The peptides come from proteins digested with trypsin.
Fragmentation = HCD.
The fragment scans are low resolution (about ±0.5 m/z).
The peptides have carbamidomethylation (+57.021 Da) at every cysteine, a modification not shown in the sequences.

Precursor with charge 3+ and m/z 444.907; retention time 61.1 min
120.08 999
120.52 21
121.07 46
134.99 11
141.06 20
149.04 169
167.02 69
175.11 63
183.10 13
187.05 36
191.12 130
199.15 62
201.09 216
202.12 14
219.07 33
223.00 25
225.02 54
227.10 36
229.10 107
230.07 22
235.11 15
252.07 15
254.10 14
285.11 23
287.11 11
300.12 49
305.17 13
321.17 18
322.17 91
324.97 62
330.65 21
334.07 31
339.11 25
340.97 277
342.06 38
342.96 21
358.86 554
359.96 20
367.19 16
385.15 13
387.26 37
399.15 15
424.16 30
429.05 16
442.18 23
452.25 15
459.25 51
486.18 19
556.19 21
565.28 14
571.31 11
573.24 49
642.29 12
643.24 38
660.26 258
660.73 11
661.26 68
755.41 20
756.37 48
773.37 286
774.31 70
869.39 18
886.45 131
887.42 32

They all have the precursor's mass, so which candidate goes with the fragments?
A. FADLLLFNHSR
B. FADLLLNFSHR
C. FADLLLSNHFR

Answer: C
The matched b and y ions number 9 for A, 9 for B and 13 for C.

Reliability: 99%
What each peak is: 175.11 -> y1, 322.17 -> y2, 459.25 -> y3, 573.24 -> y4, 660.26 -> y5, 330.65 -> y5(2+), 773.37 -> y6, 387.26 -> y6(2+), 886.45 -> y7, 219.07 -> b2, 334.07 -> b3, 442.18 -> y3-NH3, 556.19 -> y4-NH3, 643.24 -> y5-NH3, 755.41 -> y6-H2O, 756.37 -> y6-NH3, 201.09 -> b2-H2O, 191.12 -> a2, 120.08 -> imm F, 774.31 -> y6+i, 887.42 -> y7+i